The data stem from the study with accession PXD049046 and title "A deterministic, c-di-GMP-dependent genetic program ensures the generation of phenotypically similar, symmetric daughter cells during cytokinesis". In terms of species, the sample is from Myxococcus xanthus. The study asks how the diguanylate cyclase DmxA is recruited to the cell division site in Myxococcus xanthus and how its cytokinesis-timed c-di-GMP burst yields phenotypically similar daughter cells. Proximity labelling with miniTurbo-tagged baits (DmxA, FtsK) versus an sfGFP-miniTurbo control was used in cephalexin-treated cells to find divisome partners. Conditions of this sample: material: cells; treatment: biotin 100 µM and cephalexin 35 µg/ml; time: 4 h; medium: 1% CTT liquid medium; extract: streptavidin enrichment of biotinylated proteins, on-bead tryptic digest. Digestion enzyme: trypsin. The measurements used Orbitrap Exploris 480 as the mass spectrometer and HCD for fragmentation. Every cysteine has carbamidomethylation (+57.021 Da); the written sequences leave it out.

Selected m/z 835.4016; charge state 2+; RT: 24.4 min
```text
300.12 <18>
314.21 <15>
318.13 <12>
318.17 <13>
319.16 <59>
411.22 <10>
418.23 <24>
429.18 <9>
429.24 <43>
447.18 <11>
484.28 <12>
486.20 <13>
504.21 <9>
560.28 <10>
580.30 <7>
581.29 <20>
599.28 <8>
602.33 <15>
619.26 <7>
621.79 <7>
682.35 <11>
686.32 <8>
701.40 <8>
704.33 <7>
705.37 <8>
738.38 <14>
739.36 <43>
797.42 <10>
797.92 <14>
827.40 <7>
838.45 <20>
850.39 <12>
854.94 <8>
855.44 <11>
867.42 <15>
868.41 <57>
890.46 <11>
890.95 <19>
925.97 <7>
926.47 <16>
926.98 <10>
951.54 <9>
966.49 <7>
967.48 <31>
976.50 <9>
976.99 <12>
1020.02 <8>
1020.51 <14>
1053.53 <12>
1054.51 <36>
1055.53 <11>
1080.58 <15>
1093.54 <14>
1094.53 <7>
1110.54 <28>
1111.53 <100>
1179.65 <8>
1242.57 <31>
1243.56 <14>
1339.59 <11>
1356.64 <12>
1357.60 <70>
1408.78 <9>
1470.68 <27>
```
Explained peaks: 314.21 [b3], 318.17 [y3], 411.22 [b4-18], 429.24 [b4], 560.28 [b5], 580.30 [y5], 599.28 [b6-18], 686.32 [b7-18], 704.33 [b7], 738.38 [y7], 850.39 [y8-17], 867.42 [y8], 966.49 [y9], 1053.53 [y10], 1110.54 [y11], 1339.59 [y13-17], 1356.64 [y13]
Top hit: SIIDMGSVEGTYVNGK (strong)
Precursor error: -8.5 ppm
Bond coverage: 9 of 15
Neutral mass: 1668.789 Da
Specificity: one end was not made by the enzyme
Residues whose order the peaks leave open: S1-I3, G10-T11, Y12-V13, N14-K16